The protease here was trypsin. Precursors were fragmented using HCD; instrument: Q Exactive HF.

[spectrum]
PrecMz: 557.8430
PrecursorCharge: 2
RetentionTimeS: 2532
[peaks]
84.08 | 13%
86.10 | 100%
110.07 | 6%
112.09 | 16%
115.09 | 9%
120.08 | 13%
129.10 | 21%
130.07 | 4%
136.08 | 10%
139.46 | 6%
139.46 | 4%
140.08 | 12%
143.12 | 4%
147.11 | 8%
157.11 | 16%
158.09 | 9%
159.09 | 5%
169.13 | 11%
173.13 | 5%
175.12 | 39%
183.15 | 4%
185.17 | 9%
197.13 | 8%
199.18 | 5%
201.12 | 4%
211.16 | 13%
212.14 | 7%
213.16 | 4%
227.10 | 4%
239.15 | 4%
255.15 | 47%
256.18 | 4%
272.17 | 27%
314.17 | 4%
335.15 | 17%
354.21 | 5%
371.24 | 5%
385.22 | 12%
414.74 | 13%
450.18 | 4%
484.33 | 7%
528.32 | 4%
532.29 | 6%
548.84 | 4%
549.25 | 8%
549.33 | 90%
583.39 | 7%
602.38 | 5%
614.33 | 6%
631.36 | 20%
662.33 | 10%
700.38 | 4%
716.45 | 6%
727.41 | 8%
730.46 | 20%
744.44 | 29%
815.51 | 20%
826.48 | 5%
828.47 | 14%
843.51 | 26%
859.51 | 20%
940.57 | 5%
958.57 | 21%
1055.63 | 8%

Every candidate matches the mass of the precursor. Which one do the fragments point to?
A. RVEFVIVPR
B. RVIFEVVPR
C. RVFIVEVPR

The answer is RVEFVIVPR, option A. The matched b and y ions number 15 for A, 9 for B and 9 for C.

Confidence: confident, 99%
Fragment matches: imm(L/I) = 86.10, imm(R-NH3) = 112.09, imm(F) = 120.08, y1-H2O = 157.11, y1-NH3 = 158.09, internal-VP-CO = 169.13, y1 = 175.12, internal-VI-CO = 185.17, internal-VP = 197.13, internal-VI = 213.16, b2-NH3 = 239.15, y2-NH3 = 255.15, b2 = 256.18, y2 = 272.17, y3-NH3 = 354.21, y3 = 371.24, b3 = 385.22, y4 = 484.33, b4 = 532.29, prec-H2O 2+ = 548.84, prec-NH3 2+ = 549.33, y5 = 583.39, b5-NH3 = 614.33, b5 = 631.36, a6 = 716.45, b6-NH3 = 727.41, y6 = 730.46, b6 = 744.44, a7 = 815.51, b7-NH3 = 826.48, b7 = 843.51, y7 = 859.51, b8 = 940.57, y8 = 958.57